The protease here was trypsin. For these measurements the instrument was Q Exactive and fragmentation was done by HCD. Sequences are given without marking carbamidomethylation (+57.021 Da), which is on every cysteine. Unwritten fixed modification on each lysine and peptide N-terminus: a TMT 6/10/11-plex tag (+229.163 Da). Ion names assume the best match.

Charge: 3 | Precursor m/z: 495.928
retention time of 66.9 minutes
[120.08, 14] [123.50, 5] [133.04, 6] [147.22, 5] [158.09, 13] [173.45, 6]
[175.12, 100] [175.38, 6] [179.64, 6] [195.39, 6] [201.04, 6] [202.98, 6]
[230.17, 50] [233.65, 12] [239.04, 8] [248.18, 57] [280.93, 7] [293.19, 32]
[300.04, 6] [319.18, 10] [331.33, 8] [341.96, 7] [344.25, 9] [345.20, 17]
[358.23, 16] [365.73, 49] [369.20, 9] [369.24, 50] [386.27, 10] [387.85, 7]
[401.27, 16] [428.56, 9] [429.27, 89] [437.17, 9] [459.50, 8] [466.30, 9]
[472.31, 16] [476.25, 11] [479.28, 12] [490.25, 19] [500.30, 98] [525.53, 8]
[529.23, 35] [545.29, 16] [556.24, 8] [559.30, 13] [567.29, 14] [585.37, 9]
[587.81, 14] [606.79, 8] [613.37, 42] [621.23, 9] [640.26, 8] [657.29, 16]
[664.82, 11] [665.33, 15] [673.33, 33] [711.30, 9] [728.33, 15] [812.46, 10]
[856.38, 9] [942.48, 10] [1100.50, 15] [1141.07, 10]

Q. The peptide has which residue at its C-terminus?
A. That is arginine (R).

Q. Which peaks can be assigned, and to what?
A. 175.12 = y1 +R, 369.20 = y3 +GH, 529.23 = y4 +C, 657.29 = y5 +Q, 728.33 = y6 +A, 856.38 = y7 +Q, 1100.50 = y9 +PF, 386.27 = b1 +R, 479.28 = b6^2+, 559.30 = b7^2+ +C, 587.81 = b8^2+ +G, 158.09 = y1-NH3, 640.26 = y5-NH3, 711.30 = y6-NH3, 466.30 = b2-NH3, 233.65 = b2-NH3^2+, 613.37 = b3-NH3, 812.46 = b5-NH3, 490.25 = parent-NH3^3+, 120.08 = imm F, 133.04 = imm C(cam), 230.17 = whole tag

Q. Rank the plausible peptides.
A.
1. RPFQAQCGHR	99%